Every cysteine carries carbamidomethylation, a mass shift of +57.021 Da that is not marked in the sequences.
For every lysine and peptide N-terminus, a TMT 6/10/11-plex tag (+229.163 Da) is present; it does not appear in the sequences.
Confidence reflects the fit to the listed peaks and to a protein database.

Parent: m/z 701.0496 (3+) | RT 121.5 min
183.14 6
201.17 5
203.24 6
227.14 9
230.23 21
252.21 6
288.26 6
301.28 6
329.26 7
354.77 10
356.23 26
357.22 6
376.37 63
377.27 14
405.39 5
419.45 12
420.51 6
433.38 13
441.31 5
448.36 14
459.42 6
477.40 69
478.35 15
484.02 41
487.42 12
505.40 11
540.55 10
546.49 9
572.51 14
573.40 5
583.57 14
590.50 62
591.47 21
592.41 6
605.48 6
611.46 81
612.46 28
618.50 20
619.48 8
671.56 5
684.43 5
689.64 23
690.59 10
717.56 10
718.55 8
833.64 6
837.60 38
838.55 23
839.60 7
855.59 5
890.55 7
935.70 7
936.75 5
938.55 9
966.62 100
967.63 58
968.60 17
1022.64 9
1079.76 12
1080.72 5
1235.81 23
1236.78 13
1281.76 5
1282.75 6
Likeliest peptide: AFYPEEISS[Formyl]MVLTK - 0.75 or AFYPEEIS[Formyl]SMVLTK - 0.15
The site of the modification is ambiguous.
Assigned peaks, taking the likeliest candidate: 376.37 (y1+) | 477.40 (y2+) | 590.50 (y3+) | 689.64 (y4+) | 935.70 (y6+) | 1022.64 (y7+) | 301.28 (b1+) | 448.36 (b2+) | 611.46 (b3+) | 354.77 (b4++) | 837.60 (b5+) | 419.45 (b5++) | 966.62 (b6+) | 484.02 (b6++) | 1079.76 (b7+) | 540.55 (b7++) | 1281.76 (b9+) | 459.42 (y2-H2O+) | 572.51 (y3-H2O+) | 671.56 (y4-H2O+) | 938.55 (a6+) | 377.27 (y1+ isotope) | 478.35 (y2+ isotope) | 573.40 (y3-H2O+ isotope) | 591.47 (y3+ isotope) | 612.46 (b3+ isotope) | 690.59 (y4+ isotope) | 838.55 (b5+ isotope) | 967.63 (b6+ isotope) | 1080.72 (b7+ isotope)

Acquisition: Sample organism: Homo sapiens. The proteins underwent trypsin digestion. Acquisition: HCD on Orbitrap Fusion. Fragment m/z values are accurate only to about 0.5.